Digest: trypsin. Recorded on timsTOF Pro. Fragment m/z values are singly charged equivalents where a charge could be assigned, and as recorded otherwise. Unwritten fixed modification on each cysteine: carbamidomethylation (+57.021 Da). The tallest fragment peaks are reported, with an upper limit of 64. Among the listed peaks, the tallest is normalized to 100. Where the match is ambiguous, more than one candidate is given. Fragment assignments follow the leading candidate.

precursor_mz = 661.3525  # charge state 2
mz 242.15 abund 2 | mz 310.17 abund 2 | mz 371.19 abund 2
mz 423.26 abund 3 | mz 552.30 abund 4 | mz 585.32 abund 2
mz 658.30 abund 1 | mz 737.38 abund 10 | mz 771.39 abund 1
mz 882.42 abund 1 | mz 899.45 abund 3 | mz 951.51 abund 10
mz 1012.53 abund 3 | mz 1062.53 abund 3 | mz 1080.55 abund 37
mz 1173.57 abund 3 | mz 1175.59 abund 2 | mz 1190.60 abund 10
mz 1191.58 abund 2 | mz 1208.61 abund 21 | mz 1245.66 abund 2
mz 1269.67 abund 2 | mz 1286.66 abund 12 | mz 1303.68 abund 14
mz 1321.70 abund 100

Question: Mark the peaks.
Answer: {"y2 +YK": 310.17, "y3 +L": 423.26, "y4 +E": 552.30, "y6 +NA": 737.38, "y7 +K(hib)": 951.51, "y8 +E": 1080.55, "y9 +Q": 1208.61, "b2 +IQ": 242.15, "b3 +E": 371.19, "b4 +K(hib)": 585.32, "b7 +NAE": 899.45, "b8 +L": 1012.53, "b9 +Y": 1175.59, "y8-H2O": 1062.53, "y9-H2O": 1190.60, "y9-NH3": 1191.58, "b7-NH3": 882.42, "precursor": 1321.70}

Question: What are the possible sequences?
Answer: IQEK(hib)NAELYK
Reliability: probable

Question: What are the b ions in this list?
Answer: b2, b3, b4, b7, b8 and b9.

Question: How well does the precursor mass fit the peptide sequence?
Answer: Theoretical m/z = 661.3535, thus error = -1.6 ppm.

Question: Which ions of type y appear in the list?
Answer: y2, y3, y4, y6, y7, y8 and y9.